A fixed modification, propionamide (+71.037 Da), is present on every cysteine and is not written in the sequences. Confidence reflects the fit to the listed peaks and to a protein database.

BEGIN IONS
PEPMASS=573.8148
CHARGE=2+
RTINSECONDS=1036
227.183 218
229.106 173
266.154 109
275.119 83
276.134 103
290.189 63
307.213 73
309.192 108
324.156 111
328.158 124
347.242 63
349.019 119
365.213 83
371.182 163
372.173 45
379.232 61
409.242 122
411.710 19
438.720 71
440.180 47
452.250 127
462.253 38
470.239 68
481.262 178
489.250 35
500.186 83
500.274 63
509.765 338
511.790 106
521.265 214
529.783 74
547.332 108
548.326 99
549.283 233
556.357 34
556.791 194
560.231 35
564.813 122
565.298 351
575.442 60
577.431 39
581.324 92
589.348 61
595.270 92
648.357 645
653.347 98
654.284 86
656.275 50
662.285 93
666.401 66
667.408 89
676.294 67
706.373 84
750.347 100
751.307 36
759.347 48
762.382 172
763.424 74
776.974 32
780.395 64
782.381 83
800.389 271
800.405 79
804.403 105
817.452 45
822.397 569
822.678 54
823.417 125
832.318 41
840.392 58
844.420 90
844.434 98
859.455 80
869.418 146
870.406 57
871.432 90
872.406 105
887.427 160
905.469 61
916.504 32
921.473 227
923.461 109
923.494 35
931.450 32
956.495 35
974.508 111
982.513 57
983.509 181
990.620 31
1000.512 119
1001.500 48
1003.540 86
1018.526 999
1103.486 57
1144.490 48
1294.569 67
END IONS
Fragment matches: y4+ at 462.253; y5+ at 549.283; y6+ at 648.357; y7+ at 822.397; y7++ at 411.710; y8+ at 921.473; y9+ at 1018.526; y9++ at 509.765; b7+ at 800.405; b8+ at 887.427; b9+ at 1000.512; y7-H2O+ at 804.403; y9-NH3+ at 1001.500; b3-H2O+ at 307.213; b4-H2O+ at 481.262; b7-H2O+ at 782.381; b8-H2O+ at 869.418; b8-NH3+ at 870.406; b9-H2O+ at 982.513; parent-H2O++ at 564.813; parent-NH3++ at 565.298
Top hit: KPVCVSDSLK
Conf.: 99%
Competing matches: -
Theoretical neutral mass: 1145.6114 Da; Error: +3.1 ppm; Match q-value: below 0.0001; Stretches of unproven order: none

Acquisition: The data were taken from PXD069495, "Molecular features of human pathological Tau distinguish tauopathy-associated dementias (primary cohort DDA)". The sample derives from Homo sapiens. Conditions of this sample: material: cerebral cortex; clinical group: chronic traumatic encephalopathy; extract: sarkosyl-insoluble fraction. Enzymatic digestion was performed using trypsin. Instrument: timsTOF Pro.